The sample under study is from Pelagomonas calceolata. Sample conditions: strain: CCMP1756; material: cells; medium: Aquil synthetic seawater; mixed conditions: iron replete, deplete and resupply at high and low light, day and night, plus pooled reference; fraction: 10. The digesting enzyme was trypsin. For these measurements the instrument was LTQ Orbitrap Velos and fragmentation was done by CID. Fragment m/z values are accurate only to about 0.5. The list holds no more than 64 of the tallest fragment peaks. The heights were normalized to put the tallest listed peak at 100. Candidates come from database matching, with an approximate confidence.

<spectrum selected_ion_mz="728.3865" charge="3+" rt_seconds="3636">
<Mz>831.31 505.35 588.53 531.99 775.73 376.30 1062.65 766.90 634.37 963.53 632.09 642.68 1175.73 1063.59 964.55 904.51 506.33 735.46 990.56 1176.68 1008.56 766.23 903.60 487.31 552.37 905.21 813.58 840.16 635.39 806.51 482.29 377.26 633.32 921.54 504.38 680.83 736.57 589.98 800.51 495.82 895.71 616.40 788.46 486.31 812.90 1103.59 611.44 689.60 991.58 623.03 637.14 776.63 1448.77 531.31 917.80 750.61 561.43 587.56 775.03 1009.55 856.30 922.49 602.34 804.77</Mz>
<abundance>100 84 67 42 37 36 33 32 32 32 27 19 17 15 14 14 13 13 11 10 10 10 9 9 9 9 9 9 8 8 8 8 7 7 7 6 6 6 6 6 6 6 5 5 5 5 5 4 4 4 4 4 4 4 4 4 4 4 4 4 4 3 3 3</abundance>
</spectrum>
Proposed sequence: [TMT6plex]-AIVDDGYVISDATEEK[TMT6plex]
Reliability: confident
Alternative assignments: none
Modified residues: a TMT 6/10/11-plex tag on the N-terminus and a TMT 6/10/11-plex tag on K16; Monoisotopic mass: 2182.1411 Da; Precursor mass error: -1.6 ppm; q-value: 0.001; Organism: Pelagomonas calceolata; Residues the ladder does not order: A1-G6
Fragment assignments: {"y1": 376.30, "y2": 505.35, "y3": 634.37, "y4": 735.46, "y5": 806.51, "y6": 921.54, "y7": 1008.56, "y8++": 561.43, "b6": 800.51, "b7": 963.53, "b8": 1062.65, "b8++": 531.99, "b9": 1175.73, "b9++": 588.53, "b10++": 632.09, "b11++": 689.60, "b12": 1448.77, "b13++": 775.73, "b14++": 840.16, "y2-H2O": 487.31, "y3-H2O": 616.40, "y5-H2O": 788.46, "y7-H2O": 990.56, "y8-H2O": 1103.59, "y8-H2O++": 552.37, "b10-H2O++": 623.03, "b15++ or y6-NH3": 904.51, "y1 isotope": 377.26, "y2 isotope": 506.33, "y3 isotope": 635.39, "y4 isotope": 736.57, "y6 isotope": 922.49, "b7 isotope": 964.55, "y7 isotope": 1009.55, "b8 isotope": 1063.59, "b9 isotope": 1176.68}